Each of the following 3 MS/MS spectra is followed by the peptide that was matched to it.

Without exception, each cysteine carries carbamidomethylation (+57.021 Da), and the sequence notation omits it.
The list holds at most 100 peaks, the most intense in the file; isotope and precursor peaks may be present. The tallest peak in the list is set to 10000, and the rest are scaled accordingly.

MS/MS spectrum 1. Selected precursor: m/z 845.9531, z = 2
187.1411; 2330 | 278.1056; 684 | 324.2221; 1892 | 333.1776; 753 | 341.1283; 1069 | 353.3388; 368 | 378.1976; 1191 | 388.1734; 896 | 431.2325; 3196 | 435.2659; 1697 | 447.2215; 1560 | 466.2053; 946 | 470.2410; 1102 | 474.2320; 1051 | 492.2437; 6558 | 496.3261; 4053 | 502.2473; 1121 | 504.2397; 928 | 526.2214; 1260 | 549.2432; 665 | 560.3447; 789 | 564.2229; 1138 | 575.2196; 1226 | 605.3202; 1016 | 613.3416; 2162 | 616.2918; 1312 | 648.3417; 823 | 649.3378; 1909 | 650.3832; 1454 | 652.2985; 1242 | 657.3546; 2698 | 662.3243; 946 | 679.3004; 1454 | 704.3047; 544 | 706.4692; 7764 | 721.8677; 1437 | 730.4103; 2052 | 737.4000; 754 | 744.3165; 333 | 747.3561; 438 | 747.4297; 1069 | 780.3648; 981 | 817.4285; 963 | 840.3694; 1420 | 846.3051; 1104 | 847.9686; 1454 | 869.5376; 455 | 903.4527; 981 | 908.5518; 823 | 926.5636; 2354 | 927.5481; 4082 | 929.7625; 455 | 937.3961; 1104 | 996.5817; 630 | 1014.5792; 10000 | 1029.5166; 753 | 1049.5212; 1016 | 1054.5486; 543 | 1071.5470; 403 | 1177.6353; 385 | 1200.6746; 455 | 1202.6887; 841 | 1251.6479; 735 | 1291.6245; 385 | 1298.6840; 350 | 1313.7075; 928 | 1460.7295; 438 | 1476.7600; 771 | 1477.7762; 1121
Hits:
1. TIYNWSGYPLLVHK [near certain, 99%]
Modifications: none
Formula: C82H119N19O20
Error: +2.2 ppm
Assigned peaks:
- 496.3261: y4
- 706.4692: y6
- 869.5376: y7
- 435.2659: y7++
- 926.5636: y8
- 1313.7075: y11
- 657.3546: y11++
- 1476.7600: y12
- 378.1976: b3
- 492.2437: b4
- 648.3417: y11-H2O++
- 474.2320: b4-H2O
- 747.3561: b6-H2O
- 1291.6245: b11-NH3
- 187.1411: a2
- 431.2325: internal-GYPL

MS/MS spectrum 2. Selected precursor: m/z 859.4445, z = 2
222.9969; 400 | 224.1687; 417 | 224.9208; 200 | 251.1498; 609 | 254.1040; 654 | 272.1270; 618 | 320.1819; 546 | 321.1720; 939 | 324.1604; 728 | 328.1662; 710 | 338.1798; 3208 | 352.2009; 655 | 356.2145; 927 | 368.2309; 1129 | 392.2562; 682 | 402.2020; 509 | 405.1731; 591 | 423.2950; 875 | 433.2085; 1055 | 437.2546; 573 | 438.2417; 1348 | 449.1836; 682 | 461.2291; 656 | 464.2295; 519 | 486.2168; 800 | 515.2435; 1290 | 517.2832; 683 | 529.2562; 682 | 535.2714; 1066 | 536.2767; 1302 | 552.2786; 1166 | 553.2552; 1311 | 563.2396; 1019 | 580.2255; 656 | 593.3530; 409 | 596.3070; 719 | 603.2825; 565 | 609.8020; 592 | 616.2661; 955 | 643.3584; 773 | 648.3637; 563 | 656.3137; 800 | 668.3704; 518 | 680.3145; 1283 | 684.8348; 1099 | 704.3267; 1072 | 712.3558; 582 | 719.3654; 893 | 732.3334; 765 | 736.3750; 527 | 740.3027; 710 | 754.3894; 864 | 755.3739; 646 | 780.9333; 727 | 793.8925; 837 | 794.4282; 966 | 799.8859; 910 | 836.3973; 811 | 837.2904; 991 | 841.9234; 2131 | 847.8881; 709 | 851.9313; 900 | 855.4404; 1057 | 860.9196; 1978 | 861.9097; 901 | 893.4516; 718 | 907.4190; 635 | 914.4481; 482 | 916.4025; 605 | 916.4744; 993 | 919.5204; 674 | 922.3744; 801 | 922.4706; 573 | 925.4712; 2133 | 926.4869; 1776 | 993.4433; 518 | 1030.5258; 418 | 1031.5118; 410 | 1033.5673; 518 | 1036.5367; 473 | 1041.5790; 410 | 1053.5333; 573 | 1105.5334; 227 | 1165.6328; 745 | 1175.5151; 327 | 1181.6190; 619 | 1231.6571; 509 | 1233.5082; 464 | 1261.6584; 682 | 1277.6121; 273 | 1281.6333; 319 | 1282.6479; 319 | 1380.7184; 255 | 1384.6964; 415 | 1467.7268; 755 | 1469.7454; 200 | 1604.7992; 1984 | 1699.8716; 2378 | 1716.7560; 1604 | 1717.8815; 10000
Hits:
1. IHSVDLQATSLDSFGK [near certain, 99%]
Modifications: none
Formula: C75H120N20O26
Error: +3.6 ppm
Assigned peaks:
- 438.2417: y4
- 553.2552: y5
- 925.4712: y9
- 1053.5333: y10
- 1281.6333: y12
- 1380.7184: y13
- 1467.7268: y14
- 1604.7992: y15
- 251.1498: b2
- 338.1798: b3
- 437.2546: b4
- 552.2786: b5
- 1165.6328: b11
- 793.8925: y15-H2O++
- 1717.8815: parent

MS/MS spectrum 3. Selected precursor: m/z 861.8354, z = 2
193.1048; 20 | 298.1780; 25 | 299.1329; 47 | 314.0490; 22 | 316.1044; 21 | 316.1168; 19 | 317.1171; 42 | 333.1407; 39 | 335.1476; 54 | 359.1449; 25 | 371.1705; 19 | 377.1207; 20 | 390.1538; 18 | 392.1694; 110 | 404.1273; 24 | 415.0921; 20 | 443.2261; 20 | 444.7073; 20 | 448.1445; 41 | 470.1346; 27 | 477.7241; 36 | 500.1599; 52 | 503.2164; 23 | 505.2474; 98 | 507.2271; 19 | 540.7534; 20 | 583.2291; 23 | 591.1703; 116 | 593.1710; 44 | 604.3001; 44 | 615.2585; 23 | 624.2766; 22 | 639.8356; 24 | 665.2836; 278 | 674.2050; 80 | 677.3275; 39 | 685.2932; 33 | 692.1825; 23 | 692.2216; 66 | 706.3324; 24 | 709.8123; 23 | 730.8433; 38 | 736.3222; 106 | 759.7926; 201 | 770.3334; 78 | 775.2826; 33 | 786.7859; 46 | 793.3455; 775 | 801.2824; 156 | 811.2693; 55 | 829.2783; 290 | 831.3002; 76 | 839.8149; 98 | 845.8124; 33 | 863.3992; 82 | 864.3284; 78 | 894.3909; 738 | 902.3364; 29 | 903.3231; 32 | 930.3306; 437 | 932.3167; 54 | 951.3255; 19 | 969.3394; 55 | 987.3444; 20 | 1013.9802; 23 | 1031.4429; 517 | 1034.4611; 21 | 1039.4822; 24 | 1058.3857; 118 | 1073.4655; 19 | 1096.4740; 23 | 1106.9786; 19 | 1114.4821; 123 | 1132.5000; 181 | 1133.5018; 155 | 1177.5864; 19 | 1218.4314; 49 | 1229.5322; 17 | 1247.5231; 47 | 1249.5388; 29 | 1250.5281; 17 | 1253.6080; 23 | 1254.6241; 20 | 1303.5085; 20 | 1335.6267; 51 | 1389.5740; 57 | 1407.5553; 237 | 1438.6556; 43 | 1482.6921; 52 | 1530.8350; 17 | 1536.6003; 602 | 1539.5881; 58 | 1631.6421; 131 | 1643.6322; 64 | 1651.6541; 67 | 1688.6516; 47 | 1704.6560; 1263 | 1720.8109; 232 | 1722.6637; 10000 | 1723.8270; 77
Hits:
1. ADECDTHTGACLGCR [near certain, 99%]
Modifications: only the fixed ones
Formula: C64H103N23O27S3
Error: +0.4 ppm
Assigned peaks:
- 335.1476: y2
- 392.1694: y3
- 665.2836: y5
- 736.3222: y6
- 793.3455: y7
- 894.3909: y8
- 1031.4429: y9
- 1132.5000: y10
- 1247.5231: y11
- 1407.5553: y12
- 1536.6003: y13
- 316.1168: b3
- 591.1703: b5
- 692.2216: b6
- 829.2783: b7
- 930.3306: b8
- 987.3444: b9
- 1058.3857: b10
- 507.2271: y9-H2O++
- 1114.4821: y10-H2O
- 615.2585: y11-H2O++
- 759.7926: y13-H2O++
- 674.2050: b6-H2O
- 811.2693: b7-H2O
- 969.3394: b9-H2O
- 801.2824: a7
- 902.3364: a8
- 1722.6637: parent
- 1133.5018: y10 M+1

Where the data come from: The material is from Mus musculus. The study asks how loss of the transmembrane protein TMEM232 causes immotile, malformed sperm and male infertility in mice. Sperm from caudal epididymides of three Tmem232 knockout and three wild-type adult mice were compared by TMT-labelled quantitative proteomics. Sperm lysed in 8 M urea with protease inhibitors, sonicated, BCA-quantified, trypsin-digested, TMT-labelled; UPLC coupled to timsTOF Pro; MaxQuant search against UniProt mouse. Digestion was done with trypsin. MS/MS acquired on timsTOF Pro. Fragment m/z values are singly charged equivalents where a charge could be assigned, and as recorded otherwise.